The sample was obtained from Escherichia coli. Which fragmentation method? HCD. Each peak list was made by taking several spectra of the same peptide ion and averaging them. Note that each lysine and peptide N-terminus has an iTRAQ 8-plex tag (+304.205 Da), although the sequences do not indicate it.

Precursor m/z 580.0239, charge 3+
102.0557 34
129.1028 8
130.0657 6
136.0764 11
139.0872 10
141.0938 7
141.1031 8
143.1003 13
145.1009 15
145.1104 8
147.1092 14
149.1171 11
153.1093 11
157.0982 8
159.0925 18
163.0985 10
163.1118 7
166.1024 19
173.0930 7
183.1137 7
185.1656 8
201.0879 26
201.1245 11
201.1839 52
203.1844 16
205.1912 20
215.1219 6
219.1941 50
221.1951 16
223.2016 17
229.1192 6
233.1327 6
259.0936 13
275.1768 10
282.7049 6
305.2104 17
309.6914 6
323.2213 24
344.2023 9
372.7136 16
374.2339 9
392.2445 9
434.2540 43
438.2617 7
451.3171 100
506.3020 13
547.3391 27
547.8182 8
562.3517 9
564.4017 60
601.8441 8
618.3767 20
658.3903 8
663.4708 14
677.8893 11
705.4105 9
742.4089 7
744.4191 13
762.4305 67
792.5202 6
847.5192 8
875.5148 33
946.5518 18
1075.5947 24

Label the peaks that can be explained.
451.3171 y1 +K; 564.4017 y2 +I; 282.7049 y2^2+; 663.4708 y3 +V; 792.5202 y4 +E; 374.2339 y8^3+; 434.2540 b1 +E; 547.3391 b2 +L; 618.3767 b3 +A; 705.4105 b4 +S; 762.4305 b5 +G; 875.5148 b6 +L; 946.5518 b7 +A; 1075.5947 b8 +E; 744.4191 b5-18; 847.5192 a6; 173.0930 int. AE-28; 201.0879 int. AE; 201.1245 int. EV-28; 229.1192 int. EV; 102.0557 immonium E; 305.2104 tag ion

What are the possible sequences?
{"ELASGLAEVIK": 0.99}